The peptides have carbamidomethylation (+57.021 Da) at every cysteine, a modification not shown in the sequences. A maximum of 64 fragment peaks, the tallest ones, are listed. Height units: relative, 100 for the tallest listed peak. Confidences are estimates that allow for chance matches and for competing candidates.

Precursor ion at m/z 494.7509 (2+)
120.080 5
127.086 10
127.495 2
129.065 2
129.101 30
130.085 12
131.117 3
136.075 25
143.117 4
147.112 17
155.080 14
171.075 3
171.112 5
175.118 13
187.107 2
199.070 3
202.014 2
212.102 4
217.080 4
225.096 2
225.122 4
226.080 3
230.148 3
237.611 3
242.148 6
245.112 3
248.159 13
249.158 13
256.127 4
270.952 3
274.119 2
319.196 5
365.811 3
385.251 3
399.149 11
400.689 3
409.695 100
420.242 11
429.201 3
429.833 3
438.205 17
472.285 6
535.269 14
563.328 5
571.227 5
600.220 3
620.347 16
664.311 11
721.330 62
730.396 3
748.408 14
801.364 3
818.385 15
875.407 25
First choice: LGPGEDTATK
How sure: 99%
Alternatives: none found
Molecular formula: C41H69N11O17
Calculated mass: 987.4873 Da
Precursor mass error: -0.0 ppm
Protein: Sphingosine-1-phosphate lyase (DPL1, Q05567)
Protein positions: 580-589
Observed mass: 987.487 Da
Order taken from the database: none
Marked peaks: 409.695: y8^2, 721.330: y7, 129.101: y1-H2O, 875.407: y9, 438.205: y9^2, 147.112: y1, 818.385: y8, 155.080: int. GP, 535.269: y5, 248.159: y2, 130.085: y1-NH3, 420.242: y4, 399.149: int. PGED, 664.311: y6, 127.086: int. GP-CO, 171.112: b2, 319.196: y3, 212.102: int. GPG, 143.117: a2, 217.080: int. DT, 230.148: y2-H2O, 400.689: y8-H2O^2, 429.201: y9-H2O^2, 801.364: y8-NH3, 199.070: int. DT-H2O

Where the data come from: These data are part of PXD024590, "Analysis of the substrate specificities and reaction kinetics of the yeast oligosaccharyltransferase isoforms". The sample comes from Saccharomyces cerevisiae. Experimental condition: strain: BY4742 derivative; material: purified oligosaccharyltransferase complex; genotype: OST3 complex only (ost6 deletion, OST3 overexpression, OST4-1D4 tag); extract: tryptic peptides, EndoH deglycosylated. Proteolysis was carried out with trypsin. The mass spectrometer used was Q Exactive, with HCD as the fragmentation method.